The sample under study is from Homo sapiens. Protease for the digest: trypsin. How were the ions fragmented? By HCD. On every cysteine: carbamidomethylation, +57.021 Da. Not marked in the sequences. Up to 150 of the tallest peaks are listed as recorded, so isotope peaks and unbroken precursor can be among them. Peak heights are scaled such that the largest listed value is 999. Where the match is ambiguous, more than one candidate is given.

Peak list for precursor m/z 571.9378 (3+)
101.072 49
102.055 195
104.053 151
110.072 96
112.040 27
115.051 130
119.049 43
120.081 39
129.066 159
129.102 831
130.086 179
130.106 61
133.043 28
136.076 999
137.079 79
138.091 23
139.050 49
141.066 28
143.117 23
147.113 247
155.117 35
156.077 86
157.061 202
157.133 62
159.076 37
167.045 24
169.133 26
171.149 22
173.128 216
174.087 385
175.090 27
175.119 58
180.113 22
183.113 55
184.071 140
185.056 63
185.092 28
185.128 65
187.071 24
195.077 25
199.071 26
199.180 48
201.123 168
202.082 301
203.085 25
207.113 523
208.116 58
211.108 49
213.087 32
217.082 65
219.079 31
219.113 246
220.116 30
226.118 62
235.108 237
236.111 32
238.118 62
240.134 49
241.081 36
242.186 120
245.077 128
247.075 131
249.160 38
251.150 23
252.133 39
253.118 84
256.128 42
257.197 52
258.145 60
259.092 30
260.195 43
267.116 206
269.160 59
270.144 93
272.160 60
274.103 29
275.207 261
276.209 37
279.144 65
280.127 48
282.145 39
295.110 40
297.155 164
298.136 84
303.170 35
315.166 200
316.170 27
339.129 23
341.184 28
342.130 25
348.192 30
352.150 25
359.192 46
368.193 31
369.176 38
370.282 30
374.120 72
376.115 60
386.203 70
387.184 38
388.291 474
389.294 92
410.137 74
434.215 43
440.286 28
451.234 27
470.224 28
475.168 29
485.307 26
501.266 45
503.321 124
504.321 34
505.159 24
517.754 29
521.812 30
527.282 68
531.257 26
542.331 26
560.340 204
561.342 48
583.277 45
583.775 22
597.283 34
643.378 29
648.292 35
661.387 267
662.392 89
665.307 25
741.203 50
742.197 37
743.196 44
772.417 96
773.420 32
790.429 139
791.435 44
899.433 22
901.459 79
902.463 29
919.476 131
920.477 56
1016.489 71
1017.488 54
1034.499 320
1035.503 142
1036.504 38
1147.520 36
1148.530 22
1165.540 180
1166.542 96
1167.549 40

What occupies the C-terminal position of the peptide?
K (lysine).

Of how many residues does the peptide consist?
It contains 15 residues.

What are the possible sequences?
{"NSIAYMDEETGN[Deamidated]LKK": "very strong, 99%"}

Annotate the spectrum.
ion	m/z
Imm-Y	136.076
y1-H2O	129.102
int. AY-CO	207.113
y3	388.291
a2	174.087
y9	1034.499
b2	202.082
y6	661.387
y2	275.207
y1	147.113
int. AY	235.108
int. SI-CO	173.128
int. YM-CO	267.116
y5	560.340
b3	315.166
Imm-E	102.055
y10	1165.540
y1-NH3	130.086
int. SI	201.123
b3-H2O	297.155
Imm-M	104.053
y9 iso1	1035.503
b2-H2O	184.071
y7	790.429
y8	919.476
int. MD	247.075
int. DE	245.077
y4	503.321
int. LK	242.186
y7-H2O	772.417
y10 iso1	1166.542
y3 iso1	389.294
y6 iso1	662.392
b3-NH3	298.136
y8-H2O	901.459
Imm-Y iso1	137.079
int. YMD	410.137
int. DEE	374.120
y9-H2O	1016.489
b4	386.203
int. IA	185.128
int. DE-CO	217.082
b2-NH3	185.056
int. IA-CO	157.133
y1-H2O iso1	130.106
int. MDE	376.115
y5-NH3^2+	272.160
int. AY-CO iso1	208.116
y8 iso1	920.477
int. SI-H2O	183.113
y9-H2O iso1	1017.488
y2-H2O	257.197
y5 iso1	561.342
y10^2+	583.277
y7 iso1	791.435
y10 iso2	1167.549
int. YM	295.110
b4-NH3	369.176
y9 iso2	1036.504
int. TGN[Deamidated]L	387.184
int. TG	159.076
y2 iso1	276.209
int. EE-H2O	241.081
y10-H2O	1147.520
y4 iso1	504.321
y7-H2O iso1	773.420
int. AY iso1	236.111
int. MD-CO	219.079
b4-H2O	368.193
int. IAY	348.192
y3-H2O	370.282
int. EE	259.092
int. TGN[Deamidated]	274.103
y6-H2O	643.378
y8-H2O iso1	902.463
y9^2+	517.754
int. DEET	475.168
int. TG-H2O	141.066
y8-H2O^2+	451.234
a2 iso1	175.090
b3 iso1	316.170
y4-H2O	485.307
b5-H2O	531.257
b2 iso1	203.085
int. MDEE	505.159
y10-H2O iso1	1148.530
y10^2+ iso1	583.775

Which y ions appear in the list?
y1, y2, y3, y4, y5, y6, y7, y8, y9 and y10.

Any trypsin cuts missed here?
1 left uncut: after K14.